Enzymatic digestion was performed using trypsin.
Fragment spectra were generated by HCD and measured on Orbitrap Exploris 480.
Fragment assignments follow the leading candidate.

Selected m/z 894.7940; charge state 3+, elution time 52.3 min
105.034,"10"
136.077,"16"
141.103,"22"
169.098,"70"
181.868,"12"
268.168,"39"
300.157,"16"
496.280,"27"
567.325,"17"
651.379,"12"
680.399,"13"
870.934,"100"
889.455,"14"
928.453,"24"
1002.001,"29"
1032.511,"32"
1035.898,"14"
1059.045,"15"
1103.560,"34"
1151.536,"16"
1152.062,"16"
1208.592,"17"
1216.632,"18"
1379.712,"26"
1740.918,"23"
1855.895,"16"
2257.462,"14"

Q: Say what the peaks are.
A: y(5) = 651.379; y(8) +HED = 1032.511; y(9) +A = 1103.560; y(10) +L = 1216.632; y(11) +Y = 1379.712; y(14) 2+ +PTY = 870.934; y(15) +D = 1855.895; y(15) 2+ = 928.453; y(19) 2+ = 1151.536; b(2) +PA = 169.098; b(3) +V = 268.168; b(5) +LD = 496.280; b(7) +AL = 680.399; a(2) = 141.103; internal-LDA = 300.157; immonium Y = 136.077

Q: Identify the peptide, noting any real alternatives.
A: PAVLDALFDPTYYLAHEDLIYSR
Probability: 0.99
Alternative assignments: none

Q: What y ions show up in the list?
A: y5, y8, y9, y10, y11, y14, y15 and y19.

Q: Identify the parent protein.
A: Adenylosuccinate lyase (C3Y92_19930, A0A4P6HRR1, Solidesulfovibrio carbinolicus), residues 405 to 427.

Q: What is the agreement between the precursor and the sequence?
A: Using the theoretical m/z of 894.7865, one obtains an error of +8.4 ppm.